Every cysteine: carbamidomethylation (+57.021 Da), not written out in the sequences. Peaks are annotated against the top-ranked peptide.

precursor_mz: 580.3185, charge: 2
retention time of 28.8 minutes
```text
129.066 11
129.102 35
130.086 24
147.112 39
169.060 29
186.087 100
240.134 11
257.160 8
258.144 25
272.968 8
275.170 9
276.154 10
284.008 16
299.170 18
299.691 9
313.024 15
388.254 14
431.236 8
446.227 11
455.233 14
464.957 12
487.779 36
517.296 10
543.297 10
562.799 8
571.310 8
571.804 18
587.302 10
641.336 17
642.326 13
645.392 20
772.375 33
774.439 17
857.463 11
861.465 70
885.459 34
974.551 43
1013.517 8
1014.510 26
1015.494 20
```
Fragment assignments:
mz,ion
147.112,y(1)
275.170,y(2)
388.254,y(3)
517.296,y(4)
645.392,y(5)
774.439,y(6)
861.465,y(7)
431.236,y(7)^2+
974.551,y(8)
487.779,y(8)^2+
186.087,b(2)
299.170,b(3)
772.375,b(7)
885.459,b(8)
1013.517,b(9)
129.102,y(1)-H2O
130.086,y(1)-NH3
257.160,y(2)-H2O
258.144,y(2)-NH3
543.297,y(9)-NH3^2+
169.060,b(2)-NH3
571.310,parent-H2O^2+
571.804,parent-NH3^2+
What it could be:
#1 GQLSEKEIQK	high
Chemical formula: C49H86N14O18 | Monoisotopic mass: 1158.6245 Da | Share of listed intensity explained: 73% | Bond coverage: 8 of 9 | Precursor neutral mass: 1158.622 Da | Order not shown by the fragments: G1-Q2

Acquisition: The sample was sourced from Homo sapiens. Peptide fragmentation: HCD.